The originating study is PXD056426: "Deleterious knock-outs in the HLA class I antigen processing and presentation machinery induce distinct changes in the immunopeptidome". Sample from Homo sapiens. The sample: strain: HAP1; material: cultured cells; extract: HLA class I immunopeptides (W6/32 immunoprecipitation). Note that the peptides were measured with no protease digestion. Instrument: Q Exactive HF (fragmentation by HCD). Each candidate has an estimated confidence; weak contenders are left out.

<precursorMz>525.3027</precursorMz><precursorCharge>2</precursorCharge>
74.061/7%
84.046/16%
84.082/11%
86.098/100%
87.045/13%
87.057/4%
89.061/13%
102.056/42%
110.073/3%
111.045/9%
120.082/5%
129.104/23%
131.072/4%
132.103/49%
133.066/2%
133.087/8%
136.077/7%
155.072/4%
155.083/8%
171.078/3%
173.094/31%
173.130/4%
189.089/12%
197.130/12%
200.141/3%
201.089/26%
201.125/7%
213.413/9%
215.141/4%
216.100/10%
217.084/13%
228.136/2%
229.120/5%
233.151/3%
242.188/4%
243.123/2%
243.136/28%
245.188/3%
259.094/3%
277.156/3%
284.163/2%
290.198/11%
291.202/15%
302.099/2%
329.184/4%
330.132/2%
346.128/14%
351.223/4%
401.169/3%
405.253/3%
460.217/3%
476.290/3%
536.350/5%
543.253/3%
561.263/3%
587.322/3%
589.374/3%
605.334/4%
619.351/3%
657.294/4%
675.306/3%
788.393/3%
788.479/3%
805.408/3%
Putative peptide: AEEALKYLL (confident)
Chemical formula: C49H80N10O15
Error: +9.9 ppm
Cleavages seen: 6 of 8
Protein match: Elongator complex protein 1 (ELP1, O95163)
Species: Homo sapiens
Residues whose order the peaks leave open: A1-E2, K6-Y7
Ion assignments: 132.103 (y1), 245.188 (y2), 536.350 (y4), 201.089 (b2), 330.132 (b3), 401.169 (b4), 805.408 (b7), 788.393 (b7-NH3), 173.094 (a2), 405.253 (internal LKY), 476.290 (internal ALKY), 84.046 (E-H2O immonium), 84.082 (K-NH3 immonium), 86.098 (L/I immonium), 102.056 (E immonium), 136.077 (Y immonium)